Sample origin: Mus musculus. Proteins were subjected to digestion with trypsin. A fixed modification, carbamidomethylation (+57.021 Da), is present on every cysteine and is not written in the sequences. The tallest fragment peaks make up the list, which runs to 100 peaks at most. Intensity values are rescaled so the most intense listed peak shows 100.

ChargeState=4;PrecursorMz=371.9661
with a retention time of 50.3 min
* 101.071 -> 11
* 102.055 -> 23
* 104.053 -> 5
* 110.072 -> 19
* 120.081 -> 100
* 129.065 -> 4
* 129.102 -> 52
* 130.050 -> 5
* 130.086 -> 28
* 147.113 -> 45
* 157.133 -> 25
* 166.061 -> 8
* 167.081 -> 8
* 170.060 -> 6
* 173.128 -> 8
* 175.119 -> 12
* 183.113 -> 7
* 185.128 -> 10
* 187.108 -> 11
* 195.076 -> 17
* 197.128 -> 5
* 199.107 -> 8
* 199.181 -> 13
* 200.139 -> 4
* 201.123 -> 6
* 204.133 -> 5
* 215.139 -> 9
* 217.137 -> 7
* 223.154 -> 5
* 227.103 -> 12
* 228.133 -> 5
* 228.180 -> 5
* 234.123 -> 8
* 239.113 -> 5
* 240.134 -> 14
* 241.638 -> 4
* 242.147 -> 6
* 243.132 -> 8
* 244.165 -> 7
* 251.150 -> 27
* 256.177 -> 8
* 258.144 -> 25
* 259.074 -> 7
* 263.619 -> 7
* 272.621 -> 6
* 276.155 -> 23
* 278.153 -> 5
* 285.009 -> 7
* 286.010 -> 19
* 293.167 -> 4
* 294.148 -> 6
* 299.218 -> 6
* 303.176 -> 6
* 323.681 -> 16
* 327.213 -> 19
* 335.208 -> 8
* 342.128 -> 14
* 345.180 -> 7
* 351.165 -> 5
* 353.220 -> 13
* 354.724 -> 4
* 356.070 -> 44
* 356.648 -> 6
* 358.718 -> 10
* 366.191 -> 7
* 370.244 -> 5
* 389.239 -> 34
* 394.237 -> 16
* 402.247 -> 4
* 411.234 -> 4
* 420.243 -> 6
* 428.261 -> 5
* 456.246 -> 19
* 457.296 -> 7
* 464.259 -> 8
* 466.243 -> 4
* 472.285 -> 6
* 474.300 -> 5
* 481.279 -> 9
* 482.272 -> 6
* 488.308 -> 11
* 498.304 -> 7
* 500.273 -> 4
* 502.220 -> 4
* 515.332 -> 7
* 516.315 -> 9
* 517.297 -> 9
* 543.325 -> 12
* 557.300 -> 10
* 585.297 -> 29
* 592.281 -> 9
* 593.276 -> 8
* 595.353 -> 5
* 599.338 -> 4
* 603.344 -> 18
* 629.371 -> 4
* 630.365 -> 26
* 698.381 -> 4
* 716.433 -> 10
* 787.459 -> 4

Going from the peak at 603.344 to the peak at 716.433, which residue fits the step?
The distance between the peaks is 113.089, which fits the residue mass of leucine or isoleucine (L/I), 113.084.

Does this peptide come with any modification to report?
No, nothing to report.

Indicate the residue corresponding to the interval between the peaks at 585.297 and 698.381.
The difference is 113.084, which corresponds to leucine or isoleucine (L/I), residue mass 113.084.

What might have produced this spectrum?
RVAEELALEQAKK
Probability correct: 0.99
Also possible: -

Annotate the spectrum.
147.113 [y_1], 474.300 [y_4], 603.344 [y_5], 716.433 [y_6], 358.718 [y_6(2+)], 787.459 [y_7], 394.237 [y_7(2+)], 256.177 [b_2], 327.213 [b_3], 585.297 [b_5], 698.381 [b_6], 129.102 [y_1-H2O], 130.086 [y_1-NH3], 293.167 [y_5-H2O(2+)], 120.081 [b_2-NH3(2+)], 228.180 [a_2], 299.218 [a_3], 557.300 [a_5], 101.071 [Q immonium], 102.055 [E immonium]

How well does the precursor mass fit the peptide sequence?
The expected m/z is 371.9662, making the error -0.4 ppm.

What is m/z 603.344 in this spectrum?
The signal at m/z 603.344 corresponds to y_5, namely the last 5 residues (EQAKK), charge 1+.

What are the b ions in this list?
b2, b3, b5 and b6.